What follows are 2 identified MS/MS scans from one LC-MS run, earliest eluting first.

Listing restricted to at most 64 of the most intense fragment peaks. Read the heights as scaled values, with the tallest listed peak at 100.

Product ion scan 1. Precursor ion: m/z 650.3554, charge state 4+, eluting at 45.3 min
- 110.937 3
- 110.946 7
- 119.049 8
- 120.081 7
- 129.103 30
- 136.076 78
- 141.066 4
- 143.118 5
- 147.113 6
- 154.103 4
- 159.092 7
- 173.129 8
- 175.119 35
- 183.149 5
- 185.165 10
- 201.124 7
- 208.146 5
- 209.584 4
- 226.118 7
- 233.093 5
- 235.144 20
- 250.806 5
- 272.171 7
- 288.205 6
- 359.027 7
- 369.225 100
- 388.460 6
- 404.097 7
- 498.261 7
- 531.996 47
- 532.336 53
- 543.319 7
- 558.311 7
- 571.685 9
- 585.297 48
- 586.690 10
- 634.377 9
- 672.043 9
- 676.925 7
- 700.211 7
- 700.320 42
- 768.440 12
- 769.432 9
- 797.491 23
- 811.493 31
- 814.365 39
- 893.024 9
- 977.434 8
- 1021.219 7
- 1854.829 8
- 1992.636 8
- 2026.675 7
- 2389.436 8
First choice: SLLEERRIAAKIAGLYNDSEPPR [90%]
Fragment assignments:
* 175.119 = y1
* 272.171 = y2
* 369.225 = y3
* 498.261 = y4
* 585.297 = y5
* 700.320 = y6
* 814.365 = y7
* 977.434 = y8
* 201.124 = b2
* 634.377 = b11++
* 811.493 = b15++
* 893.024 = b16++
* 672.043 = b18+++
* 173.129 = a2
* 136.076 = Imm-Y

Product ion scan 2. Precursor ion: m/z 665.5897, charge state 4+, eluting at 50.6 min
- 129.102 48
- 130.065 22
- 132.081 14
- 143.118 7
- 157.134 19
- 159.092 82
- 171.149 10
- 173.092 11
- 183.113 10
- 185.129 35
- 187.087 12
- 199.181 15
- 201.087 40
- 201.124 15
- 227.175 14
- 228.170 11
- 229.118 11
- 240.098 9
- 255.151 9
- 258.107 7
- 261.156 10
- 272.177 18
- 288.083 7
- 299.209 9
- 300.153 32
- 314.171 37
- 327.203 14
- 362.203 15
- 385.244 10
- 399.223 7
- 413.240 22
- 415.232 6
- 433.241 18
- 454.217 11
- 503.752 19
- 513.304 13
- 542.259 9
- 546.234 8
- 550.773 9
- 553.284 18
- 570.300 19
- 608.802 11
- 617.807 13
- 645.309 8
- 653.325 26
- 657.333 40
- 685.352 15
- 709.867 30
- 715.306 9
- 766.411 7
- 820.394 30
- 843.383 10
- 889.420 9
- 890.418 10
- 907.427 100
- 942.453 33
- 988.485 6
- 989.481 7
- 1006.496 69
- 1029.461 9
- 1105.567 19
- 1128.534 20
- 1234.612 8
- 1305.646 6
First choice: VKAVDGDEQWILAEVVSYSHATNK [99%]
Fragment assignments:
* 261.156 = y2
* 362.203 = y3
* 433.241 = y4
* 570.300 = y5
* 657.333 = y6
* 820.394 = y7
* 907.427 = y8
* 454.217 = y8++
* 1006.496 = y9
* 503.752 = y9++
* 1105.567 = y10
* 553.284 = y10++
* 1234.612 = y11
* 617.807 = y11++
* 1305.646 = y12
* 653.325 = y12++
* 709.867 = y13++
* 766.411 = y14++
* 228.170 = b2
* 299.209 = b3
* 513.304 = b5
* 685.352 = b7
* 942.453 = b9
* 1128.534 = b10
* 129.102 = y1-H2O
* 173.092 = y3-NH3++
* 415.232 = y4-H2O
* 889.420 = y8-H2O
* 988.485 = y9-H2O
* 608.802 = y11-H2O++
* 157.134 = int(LA-CO)
* 185.129 = int(LA)
* 199.181 = int(IL-CO)
* 201.087 = int(AE)
* 201.124 = int(EV-CO)
* 227.175 = int(IL)
* 229.118 = int(EV)
* 240.098 = int(EQ-H2O)
* 258.107 = int(EQ)
* 288.083 = int(DGD)
* 300.153 = int(AEV)
* 314.171 = int(LAE)
* 399.223 = int(AEVV)
* 413.240 = int(LAEV)
* 159.092 = Imm-W
* 890.418 = y8-H2O iso1
* 989.481 = y9-H2O iso1

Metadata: The biological source of the sample is Homo sapiens. The proteins underwent trypsin digestion. These are HCD spectra.